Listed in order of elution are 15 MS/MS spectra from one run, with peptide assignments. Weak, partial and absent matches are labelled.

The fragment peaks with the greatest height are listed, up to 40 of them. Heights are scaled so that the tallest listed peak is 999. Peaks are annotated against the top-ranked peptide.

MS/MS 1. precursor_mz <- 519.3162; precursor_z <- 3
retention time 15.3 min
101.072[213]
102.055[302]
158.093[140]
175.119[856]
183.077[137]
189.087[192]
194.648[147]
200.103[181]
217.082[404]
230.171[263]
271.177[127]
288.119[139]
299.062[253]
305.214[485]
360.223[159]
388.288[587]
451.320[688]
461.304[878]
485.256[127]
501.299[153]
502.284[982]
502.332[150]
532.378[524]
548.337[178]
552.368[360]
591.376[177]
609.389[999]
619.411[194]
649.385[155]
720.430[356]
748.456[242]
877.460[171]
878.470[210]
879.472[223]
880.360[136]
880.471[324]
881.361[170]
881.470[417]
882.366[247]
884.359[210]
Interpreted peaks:
| m/z | ion |
|---|---|
| 451.320 | y1 +K[+304.2071] |
| 552.368 | y2 +T |
| 609.389 | y3 +G |
| 532.378 | b2 +VK[+304.2071] |
| 619.411 | b3 +S |
| 748.456 | b4 +E |
| 591.376 | y3-H2O |
| 360.223 | y4-H2O²⁺ |
| 288.119 | internal-SEA |
| 649.385 | internal-K[+304.2071]SE |
| 101.072 | immonium Q |
| 102.055 | immonium E |
| 305.214 | intact tag |
Rank 1: VK[+304.2071]SEAQGTK[+304.2071] [very high, 99%]
PTMs: a TMTpro tag on K2 and a TMTpro tag on K9
Calculated monoisotopic mass: 1554.9227 Da
Error: +2.6 ppm
Cleavages seen: 6 of 8

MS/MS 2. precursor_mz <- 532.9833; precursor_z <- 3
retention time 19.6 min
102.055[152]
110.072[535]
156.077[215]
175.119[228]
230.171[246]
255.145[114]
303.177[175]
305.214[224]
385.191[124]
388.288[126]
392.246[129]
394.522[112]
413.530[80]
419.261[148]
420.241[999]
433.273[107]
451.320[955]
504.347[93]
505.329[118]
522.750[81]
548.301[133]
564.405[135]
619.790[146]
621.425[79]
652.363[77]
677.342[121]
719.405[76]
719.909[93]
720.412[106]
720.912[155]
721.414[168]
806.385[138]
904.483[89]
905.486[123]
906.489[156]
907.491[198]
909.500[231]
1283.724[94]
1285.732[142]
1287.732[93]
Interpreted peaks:
| m/z | ion |
|---|---|
| 451.320 | y1 +K[+304.2071] |
| 564.405 | y2 +L |
| 433.273 | b1 +[+304.2071]-Q |
| 904.483 | b4 +WRE |
| 102.055 | immonium E |
| 305.214 | intact tag |
Rank 1: [+304.2071]-QWREELK[+304.2071] [moderate, 75%]; else anything else [very low, 25%]

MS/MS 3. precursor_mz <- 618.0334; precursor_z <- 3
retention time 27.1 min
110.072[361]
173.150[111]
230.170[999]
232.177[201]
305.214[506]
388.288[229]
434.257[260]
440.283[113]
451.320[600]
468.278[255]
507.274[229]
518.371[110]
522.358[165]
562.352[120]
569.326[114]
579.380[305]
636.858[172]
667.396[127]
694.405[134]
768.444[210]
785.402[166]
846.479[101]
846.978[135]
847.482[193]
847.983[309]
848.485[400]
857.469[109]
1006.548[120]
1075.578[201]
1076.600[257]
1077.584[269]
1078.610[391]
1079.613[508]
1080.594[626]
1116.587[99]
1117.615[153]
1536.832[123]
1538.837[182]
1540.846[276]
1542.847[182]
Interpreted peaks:
| m/z | ion |
|---|---|
| 451.320 | y1 +K[+304.2071] |
| 579.380 | y2 +Q |
| 694.405 | y3 +D |
| 857.469 | y4 +Y |
| 434.257 | b1 +[+304.2071]-E |
| 636.858 | b5²⁺ |
| 562.352 | y2-NH3 |
| 305.214 | intact tag |
Rank 1: [+304.2071]-EK[+304.2071]QYDQK[+304.2071] picked at isotope +1 [very high, 99%]
PTMs: a TMTpro tag on the N-terminus, a TMTpro tag on K2 and a TMTpro tag on K7
Calculated monoisotopic mass: 1850.0719 Da
Cleavages seen: 5 of 6

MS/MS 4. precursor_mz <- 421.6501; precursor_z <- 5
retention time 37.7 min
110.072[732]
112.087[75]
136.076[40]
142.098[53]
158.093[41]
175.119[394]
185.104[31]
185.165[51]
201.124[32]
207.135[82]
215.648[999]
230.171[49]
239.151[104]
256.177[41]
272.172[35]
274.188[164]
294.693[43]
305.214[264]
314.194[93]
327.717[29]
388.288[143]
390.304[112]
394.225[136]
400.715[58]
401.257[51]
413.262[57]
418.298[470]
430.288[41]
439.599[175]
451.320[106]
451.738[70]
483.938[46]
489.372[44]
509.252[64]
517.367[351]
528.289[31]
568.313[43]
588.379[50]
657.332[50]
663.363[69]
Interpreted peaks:
| m/z | ion |
|---|---|
| 175.119 | y1 +R |
| 430.288 | y3 +VR |
| 215.648 | y3²⁺ |
| 394.225 | y6²⁺ +IED |
| 451.738 | y7²⁺ +D |
| 509.252 | y8²⁺ +D |
| 483.938 | y9³⁺ +K[+304.2071] |
| 418.298 | b1 +[+304.2071]-L |
| 517.367 | b2 +V |
| 327.717 | b3²⁺ +H |
| 401.257 | b5³⁺ +K[+304.2071]D |
| 439.599 | b6³⁺ +D |
| 158.093 | y1-NH3 |
| 314.194 | y2-NH3 |
| 413.262 | y3-NH3 |
| 207.135 | y3-NH3²⁺ |
| 528.289 | y4-NH3 |
| 657.332 | y5-NH3 |
| 390.304 | a1 |
| 489.372 | a2 |
| 256.177 | internal-VR |
| 663.363 | internal-K[+304.2071]DD |
| 110.072 | immonium H |
| 112.087 | immonium R-NH3 |
| 305.214 | intact tag |
Rank 1: [+304.2071]-LVHK[+304.2071]DDIEDVRR picked at isotope +1 [very high, 99%]
PTMs: a TMTpro tag on the N-terminus and a TMTpro tag on K4
Calculated monoisotopic mass: 2102.2093 Da
Cleavages seen: 8 of 11

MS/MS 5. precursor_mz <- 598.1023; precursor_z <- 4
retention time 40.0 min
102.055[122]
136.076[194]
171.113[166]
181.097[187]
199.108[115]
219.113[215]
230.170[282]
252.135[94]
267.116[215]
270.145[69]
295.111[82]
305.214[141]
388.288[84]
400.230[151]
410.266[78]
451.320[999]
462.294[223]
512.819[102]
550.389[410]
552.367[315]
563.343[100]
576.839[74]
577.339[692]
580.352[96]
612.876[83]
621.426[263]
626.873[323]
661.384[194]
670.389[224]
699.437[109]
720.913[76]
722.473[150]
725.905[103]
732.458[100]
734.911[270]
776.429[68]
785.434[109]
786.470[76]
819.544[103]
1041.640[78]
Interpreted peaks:
| m/z | ion |
|---|---|
| 451.320 | y1 +K[+304.2071] |
| 550.389 | y2 +V |
| 621.426 | y3 +A |
| 722.473 | y4 +T |
| 410.266 | y5²⁺ +P |
| 462.294 | b3²⁺ +[+304.2071]-K[+304.2071]AD |
| 512.819 | b4²⁺ +T |
| 577.339 | b5²⁺ +E |
| 626.873 | b6²⁺ +V |
| 670.389 | b7²⁺ +S |
| 734.911 | b8²⁺ +E |
| 785.434 | b9²⁺ +T |
| 661.384 | b7-H2O²⁺ |
| 725.905 | b8-H2O²⁺ |
| 776.429 | b9-H2O²⁺ |
| 171.113 | internal-AV |
| 181.097 | internal-TP-H2O |
| 199.108 | internal-TP |
| 252.135 | internal-PTA-H2O |
| 270.145 | internal-PTA |
| 102.055 | immonium E |
| 305.214 | intact tag |
Rank 1: [+304.2071]-K[+304.2071]ADTEVSETPTAVK[+304.2071] picked at isotope +1 [very high, 99%]
PTMs: a TMTpro tag on the N-terminus, a TMTpro tag on K1 and a TMTpro tag on K14
Calculated monoisotopic mass: 2387.3729 Da
Cleavages seen: 11 of 13

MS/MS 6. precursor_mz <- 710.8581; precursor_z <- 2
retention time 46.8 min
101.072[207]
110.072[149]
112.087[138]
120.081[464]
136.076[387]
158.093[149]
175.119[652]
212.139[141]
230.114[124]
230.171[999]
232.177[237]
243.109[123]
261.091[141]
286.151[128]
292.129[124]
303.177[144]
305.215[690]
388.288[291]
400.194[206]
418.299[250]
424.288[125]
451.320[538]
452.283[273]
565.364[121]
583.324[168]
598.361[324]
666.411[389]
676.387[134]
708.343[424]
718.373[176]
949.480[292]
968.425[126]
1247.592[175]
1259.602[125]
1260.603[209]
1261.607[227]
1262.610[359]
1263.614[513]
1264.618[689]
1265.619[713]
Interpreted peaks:
| m/z | ion |
|---|---|
| 175.119 | y1 +R |
| 303.177 | y2 +Q |
| 708.343 | y5 +YQN |
| 968.425 | y7 +ME |
| 452.283 | b1 +[+304.2071]-F |
| 583.324 | b2 +M |
| 158.093 | y1-NH3 |
| 286.151 | y2-NH3 |
| 400.194 | y3-NH3 |
| 424.288 | a1 |
| 101.072 | immonium Q |
| 112.087 | immonium R-NH3 |
| 120.081 | immonium F |
| 136.076 | immonium Y |
| 305.215 | intact tag |
Rank 1: [+304.2071]-FMEYQNQR picked at isotope +1 [very high, 99%]
PTMs: a TMTpro tag on the N-terminus
Calculated monoisotopic mass: 1418.6937 Da
Cleavages seen: 5 of 7

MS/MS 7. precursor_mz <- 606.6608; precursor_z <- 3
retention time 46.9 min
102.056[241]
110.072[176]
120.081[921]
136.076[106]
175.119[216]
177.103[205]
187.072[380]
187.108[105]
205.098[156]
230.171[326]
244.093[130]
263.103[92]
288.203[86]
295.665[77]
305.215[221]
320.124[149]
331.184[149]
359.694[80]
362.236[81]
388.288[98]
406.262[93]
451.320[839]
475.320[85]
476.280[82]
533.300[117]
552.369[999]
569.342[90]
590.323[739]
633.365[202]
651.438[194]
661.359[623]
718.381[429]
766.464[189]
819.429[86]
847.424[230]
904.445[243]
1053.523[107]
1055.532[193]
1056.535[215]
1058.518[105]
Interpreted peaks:
| m/z | ion |
|---|---|
| 451.320 | y1 +K[+304.2071] |
| 552.369 | y2 +T |
| 651.438 | y3 +V |
| 766.464 | y4 +D |
| 362.236 | b1 +[+304.2071]-G |
| 476.280 | b3 +GG |
| 533.300 | b4 +G |
| 590.323 | b5 +G |
| 661.359 | b6 +A |
| 718.381 | b7 +G |
| 847.424 | b8 +E |
| 904.445 | b9 +G |
| 633.365 | a6 |
| 819.429 | a8 |
| 177.103 | internal-GF-CO |
| 187.072 | internal-GE |
| 205.098 | internal-GF |
| 244.093 | internal-GEG |
| 263.103 | internal-FD |
| 320.124 | internal-GFD |
| 102.056 | immonium E |
| 120.081 | immonium F |
| 305.215 | intact tag |
Rank 1: [+304.2071]-GGGGGAGEGFDVTK[+304.2071] picked at isotope +1 [very high, 99%]
PTMs: a TMTpro tag on the N-terminus and a TMTpro tag on K14
Calculated monoisotopic mass: 1815.9612 Da
Cleavages seen: 12 of 13
Protein: Developmentally-regulated G-protein 3 (DRG3, Q9SVA6)

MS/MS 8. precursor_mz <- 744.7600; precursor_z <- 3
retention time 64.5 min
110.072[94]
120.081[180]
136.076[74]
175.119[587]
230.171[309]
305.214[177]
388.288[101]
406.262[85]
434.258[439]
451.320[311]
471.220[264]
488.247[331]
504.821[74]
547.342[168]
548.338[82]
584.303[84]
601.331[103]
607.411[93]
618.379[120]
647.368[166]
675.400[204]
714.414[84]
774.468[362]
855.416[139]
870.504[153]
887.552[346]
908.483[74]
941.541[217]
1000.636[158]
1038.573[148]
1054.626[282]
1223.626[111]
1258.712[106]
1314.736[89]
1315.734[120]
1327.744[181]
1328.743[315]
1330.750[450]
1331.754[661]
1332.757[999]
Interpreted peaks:
| m/z | ion |
|---|---|
| 175.119 | y1 +R |
| 908.483 | y8 |
| 1223.626 | y11 +SVE |
| 504.821 | b4²⁺ |
| 548.338 | b5²⁺ +S |
| 136.076 | immonium Y |
| 305.214 | intact tag |
Rank 1: [+304.2071]-K[+304.2071]GVDSVEGVEATLYR picked at isotope +1 [moderate, 70%]; else anything else [very low, 30%]

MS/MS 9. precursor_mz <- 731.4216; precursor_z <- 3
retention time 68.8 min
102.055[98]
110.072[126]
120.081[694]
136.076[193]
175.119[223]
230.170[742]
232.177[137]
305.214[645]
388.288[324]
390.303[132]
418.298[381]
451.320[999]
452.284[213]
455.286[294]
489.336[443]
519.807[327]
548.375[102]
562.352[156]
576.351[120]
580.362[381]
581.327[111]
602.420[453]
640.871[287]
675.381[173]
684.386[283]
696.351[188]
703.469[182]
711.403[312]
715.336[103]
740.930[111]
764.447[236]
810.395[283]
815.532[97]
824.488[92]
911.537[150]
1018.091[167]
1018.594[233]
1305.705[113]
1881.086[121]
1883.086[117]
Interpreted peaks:
| m/z | ion |
|---|---|
| 451.320 | y1 +K[+304.2071] |
| 580.362 | y2 +E |
| 711.403 | y3 +M |
| 824.488 | y4 +L |
| 455.286 | b3²⁺ +[+304.2071]-K[+304.2071]GD |
| 519.807 | b4²⁺ +E |
| 576.351 | b5²⁺ +I |
| 640.871 | b6²⁺ +E |
| 684.386 | b7²⁺ +S |
| 740.930 | b8²⁺ +L |
| 562.352 | y2-H2O |
| 675.381 | b7-H2O²⁺ |
| 102.055 | immonium E |
| 305.214 | intact tag |
Rank 1: [+304.2071]-K[+304.2071]GDEIESLMEK[+304.2071] picked at isotope +1 [very high, 99%]
PTMs: a TMTpro tag on the N-terminus, a TMTpro tag on K1 and a TMTpro tag on K11
Calculated monoisotopic mass: 2190.2388 Da
Cleavages seen: 8 of 10

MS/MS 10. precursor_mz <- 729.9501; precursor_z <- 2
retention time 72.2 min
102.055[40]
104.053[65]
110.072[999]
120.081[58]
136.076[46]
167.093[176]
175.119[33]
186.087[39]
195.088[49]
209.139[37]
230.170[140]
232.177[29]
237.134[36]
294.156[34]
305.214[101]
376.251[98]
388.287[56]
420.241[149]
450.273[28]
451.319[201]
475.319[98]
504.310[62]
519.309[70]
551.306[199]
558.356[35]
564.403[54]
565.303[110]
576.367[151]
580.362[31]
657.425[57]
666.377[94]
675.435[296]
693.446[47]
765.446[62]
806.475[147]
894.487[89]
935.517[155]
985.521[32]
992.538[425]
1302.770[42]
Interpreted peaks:
| m/z | ion |
|---|---|
| 451.319 | y1 +K[+304.2071] |
| 564.403 | y2 +I |
| 693.446 | y3 +E |
| 420.241 | b1 +[+304.2071]-D |
| 519.309 | b2 +V |
| 666.377 | b3 +F |
| 765.446 | b4 +V |
| 894.487 | b5 +E |
| 675.435 | y3-H2O |
| 102.055 | immonium E |
| 120.081 | immonium F |
| 305.214 | intact tag |
Rank 1: [+304.2071]-DVFVEIK[+304.2071] picked at isotope +1 [very high, 99%]
PTMs: a TMTpro tag on the N-terminus and a TMTpro tag on K7
Calculated monoisotopic mass: 1456.8787 Da
Cleavages seen: 6 of 6

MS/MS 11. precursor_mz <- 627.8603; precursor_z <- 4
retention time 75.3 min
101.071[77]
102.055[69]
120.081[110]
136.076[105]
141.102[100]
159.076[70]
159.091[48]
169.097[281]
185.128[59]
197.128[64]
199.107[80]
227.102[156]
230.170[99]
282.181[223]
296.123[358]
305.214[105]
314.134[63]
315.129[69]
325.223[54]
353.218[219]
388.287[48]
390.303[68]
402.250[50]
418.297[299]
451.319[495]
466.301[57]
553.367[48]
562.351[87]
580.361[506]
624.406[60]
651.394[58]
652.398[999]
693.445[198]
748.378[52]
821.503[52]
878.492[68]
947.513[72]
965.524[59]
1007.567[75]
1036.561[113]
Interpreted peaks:
| m/z | ion |
|---|---|
| 451.319 | y1 +K[+304.2071] |
| 580.361 | y2 +E |
| 693.445 | y3 +I |
| 821.503 | y4 +Q |
| 1007.567 | y6 +N[+0.9840]A |
| 418.297 | b1 +[+304.2071]-L |
| 652.398 | b3 +YA |
| 878.492 | b5 +PE |
| 965.524 | b6 +S |
| 1036.561 | b7 +A |
| 562.351 | y2-H2O |
| 402.250 | y4-H2O²⁺ |
| 947.513 | b6-H2O |
| 390.303 | a1 |
| 553.367 | a2 |
| 624.406 | a3 |
| 141.102 | internal-AP-CO |
| 159.076 | internal-SA |
| 169.097 | internal-AP |
| 185.128 | internal-AL |
| 199.107 | internal-PE-CO |
| 227.102 | internal-PE |
| 282.181 | internal-PAL |
| 296.123 | internal-PES-H2O |
| 314.134 | internal-PES |
| 315.129 | internal-N[+0.9840]AQ |
| 353.218 | internal-APAL |
| 466.301 | internal-PALAL |
| 101.071 | immonium Q |
| 102.055 | immonium E |
| 136.076 | immonium Y |
| 305.214 | intact tag |
Rank 1: [+304.2071]-LYAPESAPALALN[+0.9840]AQIEK[+304.2071] [high, 90%]
PTMs: a TMTpro tag on the N-terminus, deamidation on N13 and a TMTpro tag on K18
Calculated monoisotopic mass: 2507.4132 Da
Error: -0.5 ppm
Cleavages seen: 10 of 17

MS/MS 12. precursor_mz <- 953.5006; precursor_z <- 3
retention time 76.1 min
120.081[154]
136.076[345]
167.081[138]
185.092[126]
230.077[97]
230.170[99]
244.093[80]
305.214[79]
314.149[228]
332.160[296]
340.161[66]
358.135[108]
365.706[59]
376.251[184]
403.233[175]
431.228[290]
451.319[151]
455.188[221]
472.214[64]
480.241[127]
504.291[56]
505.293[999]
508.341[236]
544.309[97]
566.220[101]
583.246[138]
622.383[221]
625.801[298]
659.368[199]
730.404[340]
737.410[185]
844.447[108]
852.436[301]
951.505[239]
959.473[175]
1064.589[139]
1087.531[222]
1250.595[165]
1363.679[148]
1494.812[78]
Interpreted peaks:
| m/z | ion |
|---|---|
| 451.319 | y1 +K[+304.2071] |
| 508.341 | y2 +G |
| 622.383 | y3 +N |
| 737.410 | y4 +D |
| 852.436 | y5 +D |
| 951.505 | y6 +V |
| 1064.589 | y7 +I |
| 1494.812 | y11 |
| 376.251 | b1 +[+304.2071]-A |
| 505.293 | b2 +E |
| 659.368 | b4 +PG |
| 730.404 | b5 +A |
| 844.447 | b6 +N |
| 959.473 | b7 +D |
| 1087.531 | b8 +Q |
| 1250.595 | b9 +Y |
| 1363.679 | b10 +L |
| 167.081 | internal-PS-H2O |
| 185.092 | internal-PS |
| 230.077 | internal-ND |
| 244.093 | internal-DQ |
| 314.149 | internal-PSF-H2O |
| 332.160 | internal-PSF |
| 340.161 | internal-PGAN |
| 358.135 | internal-NDQ |
| 431.228 | internal-PSFV |
| 455.188 | internal-PGAND |
| 544.309 | internal-PSFVI |
| 583.246 | internal-PGANDQ |
| 120.081 | immonium F |
| 136.076 | immonium Y |
| 305.214 | intact tag |
Rank 1: [+304.2071]-AEPGANDQYLPSFVIVDDNGK[+304.2071] picked at isotope +1 [very high, 99%]
PTMs: a TMTpro tag on the N-terminus and a TMTpro tag on K21
Calculated monoisotopic mass: 2856.4791 Da
Cleavages seen: 16 of 20
Protein: Probable 2,3-bisphosphoglycerate-independent phosphoglycerate mutase 2 (PGM2, Q9M9K1)

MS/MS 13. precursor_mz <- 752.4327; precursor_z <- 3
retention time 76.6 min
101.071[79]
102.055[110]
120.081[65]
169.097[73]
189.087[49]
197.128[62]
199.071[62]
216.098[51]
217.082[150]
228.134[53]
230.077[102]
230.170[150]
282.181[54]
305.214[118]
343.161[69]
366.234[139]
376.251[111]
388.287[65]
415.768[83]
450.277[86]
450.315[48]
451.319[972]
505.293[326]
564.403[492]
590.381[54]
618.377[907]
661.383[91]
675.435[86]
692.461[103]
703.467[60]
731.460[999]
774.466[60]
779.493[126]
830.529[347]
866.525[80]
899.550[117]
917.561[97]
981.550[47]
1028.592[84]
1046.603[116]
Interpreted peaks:
| m/z | ion |
|---|---|
| 451.319 | y1 +K[+304.2071] |
| 564.403 | y2 +L |
| 692.461 | y3 +Q |
| 779.493 | y4 +S |
| 866.525 | y5 +S |
| 981.550 | y6 +D |
| 376.251 | b1 +[+304.2071]-A |
| 505.293 | b2 +E |
| 618.377 | b3 +L |
| 731.460 | b4 +L |
| 830.529 | b5 +V |
| 917.561 | b6 +S |
| 1046.603 | b7 +E |
| 675.435 | y3-NH3 |
| 899.550 | b6-H2O |
| 1028.592 | b7-H2O |
| 590.381 | a3 |
| 703.467 | a4 |
| 189.087 | internal-SE-CO |
| 199.071 | internal-SE-H2O |
| 216.098 | internal-SQ |
| 217.082 | internal-SE |
| 228.134 | internal-LN |
| 230.077 | internal-ND |
| 343.161 | internal-LND |
| 101.071 | immonium Q |
| 102.055 | immonium E |
| 305.214 | intact tag |
Rank 1: [+304.2071]-AELLVSELNDSSQLK[+304.2071] picked at isotope +1 [very high, 98%]
PTMs: a TMTpro tag on the N-terminus and a TMTpro tag on K15
Calculated monoisotopic mass: 2253.2713 Da
Cleavages seen: 13 of 14

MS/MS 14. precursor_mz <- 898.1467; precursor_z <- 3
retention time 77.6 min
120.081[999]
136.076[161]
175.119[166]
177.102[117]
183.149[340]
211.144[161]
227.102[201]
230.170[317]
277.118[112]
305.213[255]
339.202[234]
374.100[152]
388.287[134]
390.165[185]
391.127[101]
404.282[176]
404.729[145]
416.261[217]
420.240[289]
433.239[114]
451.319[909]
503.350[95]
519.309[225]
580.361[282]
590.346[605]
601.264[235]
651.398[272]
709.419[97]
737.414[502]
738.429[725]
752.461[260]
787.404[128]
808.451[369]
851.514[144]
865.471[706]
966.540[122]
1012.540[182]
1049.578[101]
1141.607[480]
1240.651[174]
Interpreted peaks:
| m/z | ion |
|---|---|
| 451.319 | y1 +K[+304.2071] |
| 580.361 | y2 +E |
| 651.398 | y3 +A |
| 738.429 | y4 +S |
| 851.514 | y5 +I |
| 966.540 | y6 +D |
| 420.240 | b1 +[+304.2071]-D |
| 519.309 | b2 +V |
| 590.346 | b3 +A |
| 737.414 | b4 +F |
| 808.451 | b5 +A |
| 865.471 | b6 +G |
| 1012.540 | b7 +F |
| 1240.651 | b9 +EV |
| 1049.578 | y7-CH4SO |
| 709.419 | a4 |
| 183.149 | internal-PI-CO |
| 211.144 | internal-PI |
| 277.118 | internal-FE |
| 339.202 | internal-PIQ |
| 391.127 | internal-QM[+15.9949]D |
| 601.264 | internal-PIQM[+15.9949]D |
| 120.081 | immonium F |
| 305.213 | intact tag |
Rank 1: [+304.2071]-DVAFAGFEVPIQM[+15.9949]DISAEK[+304.2071] picked at isotope +1 [very high, 98%]
PTMs: a TMTpro tag on the N-terminus, oxidation on M13 and a TMTpro tag on K19
Calculated monoisotopic mass: 2690.4123 Da
Cleavages seen: 14 of 18

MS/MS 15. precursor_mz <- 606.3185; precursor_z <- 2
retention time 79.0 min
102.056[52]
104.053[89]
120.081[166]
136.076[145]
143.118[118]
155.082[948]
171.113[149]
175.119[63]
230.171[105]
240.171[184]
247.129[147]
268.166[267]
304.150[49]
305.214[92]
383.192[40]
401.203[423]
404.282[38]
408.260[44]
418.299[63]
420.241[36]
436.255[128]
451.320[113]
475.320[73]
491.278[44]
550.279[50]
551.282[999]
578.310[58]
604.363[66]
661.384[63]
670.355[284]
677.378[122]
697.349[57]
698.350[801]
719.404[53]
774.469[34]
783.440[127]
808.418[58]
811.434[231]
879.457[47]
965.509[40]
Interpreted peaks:
| m/z | ion |
|---|---|
| 247.129 | y2 +ID |
| 304.150 | y3 +G |
| 401.203 | y4 +P |
| 436.255 | b1 +[+304.2071]-M |
| 551.282 | b2 +D |
| 698.350 | b3 +F |
| 811.434 | b4 +I |
| 965.509 | b6 +PG |
| 383.192 | y4-H2O |
| 408.260 | a1 |
| 670.355 | a3 |
| 783.440 | a4 |
| 143.118 | internal-GI-CO |
| 155.082 | internal-PG |
| 171.113 | internal-GI |
| 268.166 | internal-IPG |
| 104.053 | immonium M |
| 120.081 | immonium F |
| 305.214 | intact tag |
Rank 1: [+304.2071]-MDFIPGID [very high, 99%]
PTMs: a TMTpro tag on the N-terminus
Calculated monoisotopic mass: 1210.6229 Da
Error: -0.3 ppm
Cleavages seen: 6 of 7
Cleavage: one end was not made by the enzyme

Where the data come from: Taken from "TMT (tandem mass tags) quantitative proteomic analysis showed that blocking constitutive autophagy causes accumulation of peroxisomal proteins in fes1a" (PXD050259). Species of origin: Arabidopsis thaliana. Recorded for this sample: material: seedlings; medium: MS solid medium. Proteins were digested with trypsin. How were the spectra acquired? On Q Exactive HF, using HCD.